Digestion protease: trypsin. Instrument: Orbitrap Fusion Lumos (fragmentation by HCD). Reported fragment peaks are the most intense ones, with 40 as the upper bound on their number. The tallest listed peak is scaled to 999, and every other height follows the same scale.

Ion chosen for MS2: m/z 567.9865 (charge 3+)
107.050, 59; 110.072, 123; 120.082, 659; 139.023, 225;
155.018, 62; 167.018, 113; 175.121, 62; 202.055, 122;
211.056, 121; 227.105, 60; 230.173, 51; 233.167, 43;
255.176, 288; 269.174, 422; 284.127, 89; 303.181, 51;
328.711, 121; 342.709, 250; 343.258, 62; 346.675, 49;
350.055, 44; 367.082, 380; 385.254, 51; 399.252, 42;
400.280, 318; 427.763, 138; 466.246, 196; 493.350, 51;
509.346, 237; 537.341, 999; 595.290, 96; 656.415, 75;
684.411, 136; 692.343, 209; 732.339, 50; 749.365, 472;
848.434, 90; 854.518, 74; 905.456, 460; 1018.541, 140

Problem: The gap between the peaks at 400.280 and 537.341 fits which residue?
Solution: Spacing 137.061 -> histidine (H), residue mass 137.059.

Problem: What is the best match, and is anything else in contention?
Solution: [TMT6plex]-LGHFLGVGPEYAGR, 99%

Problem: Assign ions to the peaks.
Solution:
110.072 imm. H
120.082 imm. F
175.121 y1
227.105 internal PE
230.173 tag ion
269.174 b3++
284.127 internal GPE
303.181 y3
342.709 b4++
343.258 b1
346.675 y6++
399.252 b5++
400.280 b2
427.763 b6++
466.246 y4
509.346 a3
537.341 b3
595.290 y5
656.415 a4
684.411 b4
692.343 y6
732.339 y7-NH3
749.365 y7
848.434 y8
854.518 b6
905.456 y9
1018.541 y10

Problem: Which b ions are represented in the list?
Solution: b1, b2, b3, b4, b5 and b6.

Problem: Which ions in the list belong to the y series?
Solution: y1, y3, y4, y5, y6, y7, y8, y9 and y10.

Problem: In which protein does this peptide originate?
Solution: Bifunctional NAD(P)H-hydrate repair enzyme (nnrD, B8G279), residues 198 to 211.